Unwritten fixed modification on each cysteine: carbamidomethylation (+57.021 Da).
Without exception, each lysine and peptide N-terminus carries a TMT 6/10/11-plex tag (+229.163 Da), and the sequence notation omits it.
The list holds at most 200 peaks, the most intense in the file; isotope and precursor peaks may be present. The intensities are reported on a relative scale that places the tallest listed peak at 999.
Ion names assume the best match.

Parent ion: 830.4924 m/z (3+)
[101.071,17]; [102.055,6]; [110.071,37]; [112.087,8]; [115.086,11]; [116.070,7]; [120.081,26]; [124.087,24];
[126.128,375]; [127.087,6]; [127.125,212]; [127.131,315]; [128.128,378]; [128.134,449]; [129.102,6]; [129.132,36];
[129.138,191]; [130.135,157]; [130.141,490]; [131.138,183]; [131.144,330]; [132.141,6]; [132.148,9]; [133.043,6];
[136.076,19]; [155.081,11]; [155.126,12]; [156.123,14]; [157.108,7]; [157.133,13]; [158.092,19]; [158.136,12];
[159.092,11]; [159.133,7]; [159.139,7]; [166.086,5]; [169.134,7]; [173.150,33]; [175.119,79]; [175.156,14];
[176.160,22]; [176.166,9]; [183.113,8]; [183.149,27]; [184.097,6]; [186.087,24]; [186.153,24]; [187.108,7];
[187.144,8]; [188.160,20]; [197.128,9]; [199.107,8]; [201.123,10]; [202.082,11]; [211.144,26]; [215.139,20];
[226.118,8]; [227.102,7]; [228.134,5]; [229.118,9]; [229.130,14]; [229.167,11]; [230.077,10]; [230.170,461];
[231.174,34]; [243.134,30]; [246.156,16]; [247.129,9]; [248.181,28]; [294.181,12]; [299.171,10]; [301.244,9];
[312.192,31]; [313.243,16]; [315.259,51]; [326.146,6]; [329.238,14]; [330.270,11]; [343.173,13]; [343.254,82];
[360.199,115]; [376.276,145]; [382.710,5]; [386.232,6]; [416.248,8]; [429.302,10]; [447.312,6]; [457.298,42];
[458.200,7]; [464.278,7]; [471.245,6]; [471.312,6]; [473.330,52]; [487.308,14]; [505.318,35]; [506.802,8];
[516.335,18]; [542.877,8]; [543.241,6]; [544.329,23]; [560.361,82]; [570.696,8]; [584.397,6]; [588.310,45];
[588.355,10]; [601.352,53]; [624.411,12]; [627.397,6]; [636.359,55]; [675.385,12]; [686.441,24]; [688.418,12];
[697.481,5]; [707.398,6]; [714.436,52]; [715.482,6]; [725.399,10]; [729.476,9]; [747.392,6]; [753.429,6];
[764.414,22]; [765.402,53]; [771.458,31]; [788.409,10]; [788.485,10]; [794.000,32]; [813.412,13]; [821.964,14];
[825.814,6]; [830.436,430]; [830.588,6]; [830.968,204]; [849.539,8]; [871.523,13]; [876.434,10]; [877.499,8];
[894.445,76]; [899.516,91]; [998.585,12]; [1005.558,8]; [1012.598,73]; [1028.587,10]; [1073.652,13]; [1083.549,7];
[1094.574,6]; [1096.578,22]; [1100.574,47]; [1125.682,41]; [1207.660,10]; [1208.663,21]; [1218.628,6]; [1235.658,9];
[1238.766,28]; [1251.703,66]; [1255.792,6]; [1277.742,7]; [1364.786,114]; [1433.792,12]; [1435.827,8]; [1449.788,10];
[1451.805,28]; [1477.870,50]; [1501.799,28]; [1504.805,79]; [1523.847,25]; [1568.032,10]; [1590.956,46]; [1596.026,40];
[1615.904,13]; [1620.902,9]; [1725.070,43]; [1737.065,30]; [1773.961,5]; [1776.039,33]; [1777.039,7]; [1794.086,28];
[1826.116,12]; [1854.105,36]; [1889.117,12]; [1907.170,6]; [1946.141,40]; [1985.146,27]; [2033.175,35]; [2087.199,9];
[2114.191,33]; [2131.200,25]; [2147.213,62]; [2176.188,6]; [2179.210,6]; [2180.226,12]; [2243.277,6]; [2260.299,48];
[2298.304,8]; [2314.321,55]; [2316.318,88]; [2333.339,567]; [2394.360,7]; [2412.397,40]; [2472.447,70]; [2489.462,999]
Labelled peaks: 101.071 (immonium Q) | 102.055 (immonium E) | 126.128 (reporter) | 127.125 (reporter) | 127.131 (reporter) | 128.128 (reporter) | 128.134 (reporter) | 129.132 (reporter) | 129.138 (reporter) | 130.135 (reporter) | 130.141 (reporter) | 131.138 (reporter) | 131.144 (reporter) | 132.141 (reporter 13C) | 132.148 (reporter 13C) | 228.134 (int(GLG)) | 230.170 (whole tag) | 231.174 (whole tag 13C) | 299.171 (int(LGQ)) | 315.259 (a1) | 343.254 (b1) | 376.276 (y1) | 429.302 (a2) | 457.298 (b2) | 487.308 (y2-H2O) | 505.318 (y2) | 516.335 (a3) | 544.329 (b3) | 601.352 (b4) | 636.359 (y3) | 686.441 (a5) | 714.436 (b5) | 747.392 (y4-H2O) | 765.402 (y4) | 771.458 (b6) | 871.523 (a7) | 876.434 (y5-H2O) | 894.445 (y5) | 899.516 (b7) | 1012.598 (b8) | 1125.682 (b9) | 1238.766 (b10) | 1251.703 (y6) | 1364.786 (y7) | 1477.870 (y8) | 1568.032 (a11) | 1590.956 (y9) | 1596.026 (b11) | 1725.070 (b12) | 1776.039 (y11) | 1777.039 (y11 13C) | 1826.116 (a13) | 1854.105 (b13) | 1889.117 (y12) | 1946.141 (y13) | 1985.146 (b14) | 2033.175 (y14) | 2114.191 (b15) | 2147.213 (y15) | 2489.462 (prec)
Putative peptide: LNSGLGQLILKEEMEK
Estimated probability: 99%
Molecular formula: C102[13C]12H196N23[15N]3O32S; Calculated mass: 2488.4543 Da; Precursor error: +0.4 ppm; Share of listed intensity explained: 64%; Bonds covered: 15 of 15; Taxon: Homo sapiens; Order not fixed by the main ion series: none

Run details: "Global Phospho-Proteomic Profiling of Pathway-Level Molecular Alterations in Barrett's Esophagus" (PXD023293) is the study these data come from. The origin of the sample is Homo sapiens. Experimental condition: material: esophageal biopsy; multiplexed: Barrett's esophagus, paired adjacent normal and non-Barrett's control biopsies. The enzyme used for digestion was trypsin. The data come from Q Exactive HF-X. Multiply charged fragments may be listed at their singly charged m/z, since the data were charge-deconvoluted.